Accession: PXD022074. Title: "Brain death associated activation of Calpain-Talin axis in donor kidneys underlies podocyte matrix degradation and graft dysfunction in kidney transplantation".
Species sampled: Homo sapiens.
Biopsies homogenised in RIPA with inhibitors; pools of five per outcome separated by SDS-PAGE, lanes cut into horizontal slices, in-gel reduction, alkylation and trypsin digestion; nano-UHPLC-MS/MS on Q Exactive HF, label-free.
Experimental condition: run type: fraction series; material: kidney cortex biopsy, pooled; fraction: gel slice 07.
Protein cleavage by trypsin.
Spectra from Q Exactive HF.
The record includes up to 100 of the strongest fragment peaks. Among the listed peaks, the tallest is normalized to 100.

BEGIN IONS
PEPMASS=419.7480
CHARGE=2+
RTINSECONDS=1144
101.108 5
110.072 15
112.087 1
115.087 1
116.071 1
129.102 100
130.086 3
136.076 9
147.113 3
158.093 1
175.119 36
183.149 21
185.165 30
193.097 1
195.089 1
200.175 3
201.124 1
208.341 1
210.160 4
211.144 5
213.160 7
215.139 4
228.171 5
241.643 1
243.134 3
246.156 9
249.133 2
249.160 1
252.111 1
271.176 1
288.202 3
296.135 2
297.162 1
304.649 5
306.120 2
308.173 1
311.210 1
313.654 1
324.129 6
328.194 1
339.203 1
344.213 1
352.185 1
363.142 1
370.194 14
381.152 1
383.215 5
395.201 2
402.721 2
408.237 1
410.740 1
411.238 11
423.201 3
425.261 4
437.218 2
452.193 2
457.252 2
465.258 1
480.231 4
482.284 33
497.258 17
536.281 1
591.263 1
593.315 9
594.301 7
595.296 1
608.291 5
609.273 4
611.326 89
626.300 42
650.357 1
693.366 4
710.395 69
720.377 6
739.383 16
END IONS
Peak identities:
y1	175.119
y2	288.202
y3	425.261
y4	482.284
y4^2	241.643
y5	611.326
y6	710.395
b2	228.171
y1-NH3	158.093
y2-NH3	271.176
y3-NH3	408.237
y4-NH3	465.258
y5-H2O	593.315
y5-NH3	594.301
y5-H2O^2	297.162
y6-NH3	693.366
b2-H2O	210.160
b2-NH3	211.144
b3-H2O	339.203
a1	101.108
a2	200.175
prec-H2O^2	410.740
prec-NH3^2	411.238
int GH	195.089
int EGH-H2O	306.120
int GHL	308.173
int EGH	324.129
int VEGH	423.201
immonium H	110.072
immonium R-NH3	112.087
Candidate sequences:
1. KVEGHLR, firm
Modified residues: none
Chemical formula: C36H63N13O10
Monoisotopic mass: 837.4821 Da
Precursor error: -0.8 ppm
Share of listed intensity explained: 49%
Backbone bonds with an ion: 6 of 6
Protein: Paralemmin-3 (PALM3, A6NDB9)
Residues: 459-465
Organism: Homo sapiens
Precursor neutral mass: 837.481 Da